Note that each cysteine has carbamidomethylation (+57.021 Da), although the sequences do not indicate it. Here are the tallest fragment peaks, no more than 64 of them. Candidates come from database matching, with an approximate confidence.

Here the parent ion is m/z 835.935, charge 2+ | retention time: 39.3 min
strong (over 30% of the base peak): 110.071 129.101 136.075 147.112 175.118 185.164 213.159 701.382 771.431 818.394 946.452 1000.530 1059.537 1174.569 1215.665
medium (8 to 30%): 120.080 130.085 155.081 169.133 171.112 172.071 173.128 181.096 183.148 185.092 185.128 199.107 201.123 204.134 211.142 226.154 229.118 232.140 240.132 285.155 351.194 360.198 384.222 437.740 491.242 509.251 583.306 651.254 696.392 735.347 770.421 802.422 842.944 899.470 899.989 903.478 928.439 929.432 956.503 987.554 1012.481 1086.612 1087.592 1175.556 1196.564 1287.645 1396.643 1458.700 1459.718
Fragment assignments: 175.118: y1 | 185.164: a2 | 213.159: b2 | 232.140: y2 | 285.155: int(LGN) | 360.198: y3 | 384.222: b4 | 818.394: y7 | 928.439: y8-H2O | 929.432: y8-NH3 | 946.452: y8 | 1059.537: y9 | 1174.569: y10 | 1287.645: y11 | 1458.700: y13
Candidate sequences: {"VLGNLDLQSEEIQGR": "99%"}
Calculated monoisotopic mass: 1669.8635 Da
Share of listed intensity explained: 28%
From protein: Lysine-specific demethylase 6B (KDM6B, O15054)
Position in protein: 1017-1031
Neutral mass: 1669.855 Da

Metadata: Source organism: Homo sapiens. Sample conditions: strain: A549; material: cell lysate immunoprecipitate; extract: anti-FLAG immunoprecipitation. Proteins were proteolysed with trypsin. Instrument: Orbitrap Exploris 480; fragmentation: HCD.